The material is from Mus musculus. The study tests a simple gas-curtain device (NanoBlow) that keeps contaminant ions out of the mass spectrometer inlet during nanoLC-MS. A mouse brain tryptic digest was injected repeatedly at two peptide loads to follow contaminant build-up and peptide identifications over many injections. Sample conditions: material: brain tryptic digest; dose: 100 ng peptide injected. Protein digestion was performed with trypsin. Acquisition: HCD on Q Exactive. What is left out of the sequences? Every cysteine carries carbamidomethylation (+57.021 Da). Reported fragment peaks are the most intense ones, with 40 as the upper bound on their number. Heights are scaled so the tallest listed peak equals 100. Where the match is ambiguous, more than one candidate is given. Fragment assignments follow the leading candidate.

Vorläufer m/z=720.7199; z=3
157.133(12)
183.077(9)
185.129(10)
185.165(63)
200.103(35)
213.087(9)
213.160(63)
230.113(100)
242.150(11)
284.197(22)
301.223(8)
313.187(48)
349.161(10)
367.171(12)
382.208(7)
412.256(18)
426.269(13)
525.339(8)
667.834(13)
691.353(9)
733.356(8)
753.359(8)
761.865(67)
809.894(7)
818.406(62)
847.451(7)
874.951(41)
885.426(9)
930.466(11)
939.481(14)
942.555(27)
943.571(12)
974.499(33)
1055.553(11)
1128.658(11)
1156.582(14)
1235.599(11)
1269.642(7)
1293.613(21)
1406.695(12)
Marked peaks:
230.11 → y2+
367.17 → y3+
691.35 → y6+
847.45 → y7+
1235.60 → y10+
667.83 → y11++
733.36 → y12++
761.87 → y13++
818.41 → y14++
874.95 → y15++
974.50 → y17++
213.16 → b2+
284.20 → b3+
412.26 → b4+
525.34 → b5+
213.09 → y2-NH3+
349.16 → y3-H2O+
753.36 → y13-NH3++
809.89 → y14-NH3++
930.47 → y16-NH3++
185.17 → a2+
157.13 → int. LA-CO
185.13 → int. LA
200.10 → int. AQ
242.15 → int. QL
313.19 → int. LAQ
426.27 → int. LAQL
Suggested sequence: VLAQLLGMVCEVRPQVHPN [almost certain, 99%]
PTMs: only the fixed ones
Chemical formula: C94H158N28O26S2
Precursor mass error: +1.6 ppm
Intensity explained: 81%
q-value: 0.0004
From protein: V-type proton ATPase subunit G 2 (Atp6v1g2, Q9WTT4)
Location: 95-113
Organism: Mus musculus
Neutral mass: 2159.138 Da
Cleavage: one end was not made by the enzyme